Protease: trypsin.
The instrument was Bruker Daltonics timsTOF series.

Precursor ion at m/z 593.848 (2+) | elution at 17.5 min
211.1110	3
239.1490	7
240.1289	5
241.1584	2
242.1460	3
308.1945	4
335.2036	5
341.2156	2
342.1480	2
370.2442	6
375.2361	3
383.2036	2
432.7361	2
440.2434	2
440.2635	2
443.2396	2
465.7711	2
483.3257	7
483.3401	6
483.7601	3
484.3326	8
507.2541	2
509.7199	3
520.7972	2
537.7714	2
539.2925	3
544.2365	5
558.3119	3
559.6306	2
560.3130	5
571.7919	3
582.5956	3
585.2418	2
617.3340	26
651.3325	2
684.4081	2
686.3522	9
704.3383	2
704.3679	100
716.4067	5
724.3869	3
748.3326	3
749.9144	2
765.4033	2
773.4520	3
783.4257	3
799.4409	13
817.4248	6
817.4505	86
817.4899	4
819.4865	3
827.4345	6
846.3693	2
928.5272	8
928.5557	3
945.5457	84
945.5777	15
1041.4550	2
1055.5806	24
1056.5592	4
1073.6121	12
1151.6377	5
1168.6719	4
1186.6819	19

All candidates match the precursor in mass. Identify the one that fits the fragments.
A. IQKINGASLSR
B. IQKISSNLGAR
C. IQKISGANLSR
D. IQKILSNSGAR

C, namely IQKISGANLSR. The b and y ion matches total 8 for A, 8 for B, 10 for C and 7 for D.

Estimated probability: 0.99
Ion assignments: 375.2361 y3; 560.3130 y5; 617.3340 y6; 704.3679 y7; 817.4505 y8; 945.5457 y9; 1073.6121 y10; 242.1460 b2; 370.2442 b3; 483.3257 b4; 686.3522 y7-H2O; 799.4409 y8-H2O; 928.5272 y9-NH3; 1186.6819 prec